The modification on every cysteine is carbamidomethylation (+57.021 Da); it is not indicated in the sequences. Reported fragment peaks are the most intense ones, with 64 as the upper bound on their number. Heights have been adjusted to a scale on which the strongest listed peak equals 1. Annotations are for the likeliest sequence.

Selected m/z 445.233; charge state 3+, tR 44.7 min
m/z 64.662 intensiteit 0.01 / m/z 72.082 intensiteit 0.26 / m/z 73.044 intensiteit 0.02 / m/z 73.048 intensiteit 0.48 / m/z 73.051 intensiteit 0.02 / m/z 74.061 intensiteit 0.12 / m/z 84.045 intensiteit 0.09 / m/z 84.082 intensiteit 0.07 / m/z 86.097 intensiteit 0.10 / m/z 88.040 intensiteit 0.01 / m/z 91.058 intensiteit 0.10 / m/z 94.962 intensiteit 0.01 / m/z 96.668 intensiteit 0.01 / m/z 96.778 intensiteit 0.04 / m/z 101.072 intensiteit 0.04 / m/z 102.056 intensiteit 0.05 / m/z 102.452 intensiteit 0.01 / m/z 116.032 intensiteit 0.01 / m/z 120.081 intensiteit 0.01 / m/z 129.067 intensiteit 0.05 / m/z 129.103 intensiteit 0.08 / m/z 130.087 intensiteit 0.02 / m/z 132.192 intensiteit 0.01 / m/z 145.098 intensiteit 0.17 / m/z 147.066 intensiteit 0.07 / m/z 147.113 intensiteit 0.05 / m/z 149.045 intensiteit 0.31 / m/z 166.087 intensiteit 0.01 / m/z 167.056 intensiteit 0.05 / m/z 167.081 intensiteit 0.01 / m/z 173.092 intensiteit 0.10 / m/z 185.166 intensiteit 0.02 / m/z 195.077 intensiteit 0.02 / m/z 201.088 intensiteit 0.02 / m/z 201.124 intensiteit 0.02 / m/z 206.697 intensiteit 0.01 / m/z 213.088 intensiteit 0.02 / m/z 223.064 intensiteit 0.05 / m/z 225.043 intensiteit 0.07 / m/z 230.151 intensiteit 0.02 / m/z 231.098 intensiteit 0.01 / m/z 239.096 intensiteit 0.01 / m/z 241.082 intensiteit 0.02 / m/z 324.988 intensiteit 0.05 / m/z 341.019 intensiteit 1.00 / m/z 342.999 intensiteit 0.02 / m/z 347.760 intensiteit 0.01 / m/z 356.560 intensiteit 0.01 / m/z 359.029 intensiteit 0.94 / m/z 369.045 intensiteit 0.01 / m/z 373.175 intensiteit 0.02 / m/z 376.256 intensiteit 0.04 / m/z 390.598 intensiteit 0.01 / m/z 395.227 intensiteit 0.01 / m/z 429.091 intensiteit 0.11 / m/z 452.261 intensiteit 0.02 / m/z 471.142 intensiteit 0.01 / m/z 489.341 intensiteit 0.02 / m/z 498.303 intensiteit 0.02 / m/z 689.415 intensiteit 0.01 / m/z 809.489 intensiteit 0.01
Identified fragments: {"imm V": 72.082, "a2": 145.098, "y1++": 74.061, "b2": 173.092, "imm L/I": 86.097, "imm E-H2O": 84.045, "y1-H2O": 129.103, "imm K-NH3": 84.082, "imm E": 102.056, "y1": 147.113, "y3": 376.256, "y8++": 452.261, "y4": 489.341, "y1-NH3": 130.087, "imm D": 88.040, "y6": 689.415}
Top hit: TAEEVDEALTKK
Confidence: almost certain
Chemical formula: C56H96N14O23
Theoretical neutral mass: 1332.6773 Da
Matched intensity: 24%
Backbone bonds with an ion: 6 of 11
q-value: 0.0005
Protein: Bacilliredoxin BrxB (brxB, P54534)
Location: 30-41
Order not fixed by the main ion series: T1-A2, V5-D6, E7-A8, T10-K11

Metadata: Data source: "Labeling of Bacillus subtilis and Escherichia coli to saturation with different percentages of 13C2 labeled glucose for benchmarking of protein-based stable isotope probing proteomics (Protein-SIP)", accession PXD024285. Species listed for the study: Escherichia coli and Bacillus subtilis subsp. subtilis 6051-HGW. Sample details: strain: ATCC 6051; material: cells; medium: Bacillus minimal medium with glucose; treatment: glucose-2-13C labeling; dose: 0% 13C2 glucose (natural abundance). The protease used was trypsin. Measured on Q Exactive Plus (HCD).